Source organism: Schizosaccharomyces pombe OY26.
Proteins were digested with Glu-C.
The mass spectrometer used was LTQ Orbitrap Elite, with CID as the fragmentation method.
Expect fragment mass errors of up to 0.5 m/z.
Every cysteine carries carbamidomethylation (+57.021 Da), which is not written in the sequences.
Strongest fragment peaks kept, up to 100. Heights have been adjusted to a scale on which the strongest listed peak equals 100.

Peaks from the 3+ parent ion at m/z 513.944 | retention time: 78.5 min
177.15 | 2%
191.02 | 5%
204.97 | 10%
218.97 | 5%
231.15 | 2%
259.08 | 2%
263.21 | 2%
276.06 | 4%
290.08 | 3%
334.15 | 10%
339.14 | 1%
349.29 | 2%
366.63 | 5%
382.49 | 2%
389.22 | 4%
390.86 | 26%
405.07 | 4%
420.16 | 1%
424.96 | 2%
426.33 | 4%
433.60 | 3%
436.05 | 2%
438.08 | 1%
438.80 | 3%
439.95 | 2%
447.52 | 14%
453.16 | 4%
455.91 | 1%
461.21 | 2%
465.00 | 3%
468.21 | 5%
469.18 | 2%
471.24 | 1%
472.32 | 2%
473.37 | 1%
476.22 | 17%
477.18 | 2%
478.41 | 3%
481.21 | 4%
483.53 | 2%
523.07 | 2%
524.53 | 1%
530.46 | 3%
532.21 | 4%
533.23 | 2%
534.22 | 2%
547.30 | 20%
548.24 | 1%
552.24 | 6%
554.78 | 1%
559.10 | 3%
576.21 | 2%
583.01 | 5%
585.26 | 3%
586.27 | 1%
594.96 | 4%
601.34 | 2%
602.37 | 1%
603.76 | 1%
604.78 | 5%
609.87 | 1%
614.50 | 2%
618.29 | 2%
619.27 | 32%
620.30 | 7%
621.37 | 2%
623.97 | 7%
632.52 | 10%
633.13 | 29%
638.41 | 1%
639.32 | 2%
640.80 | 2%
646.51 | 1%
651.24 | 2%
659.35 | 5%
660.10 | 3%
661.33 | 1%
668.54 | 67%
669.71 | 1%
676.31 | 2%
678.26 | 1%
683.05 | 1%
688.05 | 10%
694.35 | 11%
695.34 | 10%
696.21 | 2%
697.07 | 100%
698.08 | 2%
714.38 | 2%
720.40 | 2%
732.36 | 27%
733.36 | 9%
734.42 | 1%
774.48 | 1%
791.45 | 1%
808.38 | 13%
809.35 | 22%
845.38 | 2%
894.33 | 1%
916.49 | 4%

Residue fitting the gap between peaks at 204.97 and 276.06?
It works out to 71.09, which fits alanine (A) (residue mass 71.04).

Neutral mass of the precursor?
A neutral mass of 1538.810 Da follows from (m/z − 1.00728) × 3.

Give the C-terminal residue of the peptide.
Glutamate (E).

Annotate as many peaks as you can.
{"y4": 532.21, "y5 +S": 619.27, "y6 +L": 732.36, "y6^2": 366.63, "y7 +I": 845.38, "y8 +A": 916.49, "y11^2 +GYK": 633.13, "y12^2 +A": 668.54, "b2 +FG": 204.97, "b3 +A": 276.06, "b8": 808.38, "b12^2": 632.52, "y5-H2O": 601.34, "y6-H2O": 714.38, "a2": 177.15, "a5": 468.21, "b13-H2O^2 or y13-H2O^2": 688.05, "y13^2 or b13^2": 697.07, "y4 13C": 533.23, "y5 13C": 620.30, "y6 13C": 733.36}

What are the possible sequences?
FGAGYKAILSRVEE
Estimated confidence: 0.99

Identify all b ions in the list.
b2, b3, b8 and b12.